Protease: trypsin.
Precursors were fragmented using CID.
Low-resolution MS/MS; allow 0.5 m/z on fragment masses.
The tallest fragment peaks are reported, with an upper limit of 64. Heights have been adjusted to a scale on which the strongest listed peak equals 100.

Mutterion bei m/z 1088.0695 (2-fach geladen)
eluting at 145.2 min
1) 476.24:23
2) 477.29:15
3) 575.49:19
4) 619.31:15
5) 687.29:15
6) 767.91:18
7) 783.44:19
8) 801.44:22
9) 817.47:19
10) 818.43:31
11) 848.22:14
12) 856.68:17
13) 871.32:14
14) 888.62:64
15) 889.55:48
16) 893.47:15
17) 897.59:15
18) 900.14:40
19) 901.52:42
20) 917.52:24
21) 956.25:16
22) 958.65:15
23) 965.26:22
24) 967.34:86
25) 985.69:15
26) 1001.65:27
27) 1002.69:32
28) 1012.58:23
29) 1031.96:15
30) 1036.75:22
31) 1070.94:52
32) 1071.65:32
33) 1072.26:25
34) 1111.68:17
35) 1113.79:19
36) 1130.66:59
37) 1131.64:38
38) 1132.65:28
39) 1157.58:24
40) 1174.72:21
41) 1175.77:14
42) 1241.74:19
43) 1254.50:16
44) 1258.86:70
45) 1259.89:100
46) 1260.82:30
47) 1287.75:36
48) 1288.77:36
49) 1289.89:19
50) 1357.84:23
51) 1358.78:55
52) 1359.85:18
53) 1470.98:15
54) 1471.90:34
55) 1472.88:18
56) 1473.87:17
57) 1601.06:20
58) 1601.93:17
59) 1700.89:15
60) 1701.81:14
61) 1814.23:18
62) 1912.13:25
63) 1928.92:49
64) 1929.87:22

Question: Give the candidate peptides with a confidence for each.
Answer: NEGFQELVKEIANQVLDTK
Conf.: confident
Other possibilities: n/a

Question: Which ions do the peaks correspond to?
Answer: y4 476.24; y5 575.49; b6-H2O 687.29; b7-NH3 801.44; y7 817.47; b7 818.43; y8 888.62; b8 917.52; y9 1001.65; y10 1130.66; y10 M+1 1131.64; b10-NH3 1157.58; b10 1174.72; b10 M+1 1175.77; y11-NH3 1241.74; y11 1258.86; b11 1287.75; b11 M+1 1288.77; y12 1357.84; b12 1358.78; b12 M+1 1359.85; y13 1470.98

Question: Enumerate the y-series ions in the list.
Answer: y4, y5, y7, y8, y9, y10, y11, y12 and y13.

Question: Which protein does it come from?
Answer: Elongation factor Ts (tsf, P64054), residues 86 to 104.